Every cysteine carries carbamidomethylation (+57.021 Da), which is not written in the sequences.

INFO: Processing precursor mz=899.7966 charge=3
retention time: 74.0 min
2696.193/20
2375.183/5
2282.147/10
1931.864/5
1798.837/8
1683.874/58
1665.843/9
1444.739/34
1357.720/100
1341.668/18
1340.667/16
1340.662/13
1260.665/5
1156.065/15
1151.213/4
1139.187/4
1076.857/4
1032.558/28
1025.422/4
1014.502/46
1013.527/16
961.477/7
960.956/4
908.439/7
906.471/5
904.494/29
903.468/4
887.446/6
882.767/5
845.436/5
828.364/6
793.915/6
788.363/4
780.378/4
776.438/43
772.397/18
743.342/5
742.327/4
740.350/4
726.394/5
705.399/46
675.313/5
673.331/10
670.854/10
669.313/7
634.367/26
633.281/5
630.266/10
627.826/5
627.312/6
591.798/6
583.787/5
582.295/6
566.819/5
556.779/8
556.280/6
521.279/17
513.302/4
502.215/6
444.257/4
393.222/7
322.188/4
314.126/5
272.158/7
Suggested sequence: SAIIQCVNQPAASPEVQQAAIQAFR (confidence 99%)
Molecular formula: C116H189N35O37S | Theoretical neutral mass: 2696.3704 Da | Precursor error: -0.9 ppm | Intensity explained: 67% | Bond coverage: 18 of 24 | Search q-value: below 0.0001 | Observed mass: 2696.368 Da | Residues whose order the peaks leave open: S1-I3, I4-Q5, E15-V16, F24-R25
Matched peaks:
2696.193/20 "?"
2375.183/5 "?"
2282.147/10 "?"
1931.864/5 "?"
1798.837/8 "?"
1683.874/58 "y16"
1665.843/9 "b16"
1444.739/34 "y13"
1357.720/100 "y12"
1341.668/18 "b13 13C"
1340.667/16 "?"
1340.662/13 "b13"
1260.665/5 "y11"
1156.065/15 "?"
1151.213/4 "?"
1139.187/4 "?"
1076.857/4 "?"
1032.558/28 "y9"
1025.422/4 "?"
1014.502/46 "b9"
1013.527/16 "?"
961.477/7 "?"
960.956/4 "?"
908.439/7 "?"
906.471/5 "y17(2+)"
904.494/29 "y8"
903.468/4 "?"
887.446/6 "?"
882.767/5 "?"
845.436/5 "?"
828.364/6 "?"
793.915/6 "y15(2+)"
788.363/4 "?"
780.378/4 "?"
776.438/43 "y7"
772.397/18 "b7"
743.342/5 "?"
742.327/4 "?"
740.350/4 "?"
726.394/5 "?"
705.399/46 "y6"
675.313/5 "?"
673.331/10 "b6"
670.854/10 "y12-NH3(2+)"
669.313/7 "?"
634.367/26 "y5"
633.281/5 "?"
630.266/10 "?"
627.826/5 "?"
627.312/6 "?"
591.798/6 "?"
583.787/5 "?"
582.295/6 "?"
566.819/5 "?"
556.779/8 "?"
556.280/6 "?"
521.279/17 "y4"
513.302/4 "b5"
502.215/6 "?"
444.257/4 "?"
393.222/7 "y3"
322.188/4 "y2"
314.126/5 "?"
272.158/7 "b3"

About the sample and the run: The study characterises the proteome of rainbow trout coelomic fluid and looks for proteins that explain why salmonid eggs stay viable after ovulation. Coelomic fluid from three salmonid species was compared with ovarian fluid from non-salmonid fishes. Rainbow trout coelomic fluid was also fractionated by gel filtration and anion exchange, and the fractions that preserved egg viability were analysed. Proteins were digested with trypsin. Note that the instrument was timsTOF Pro.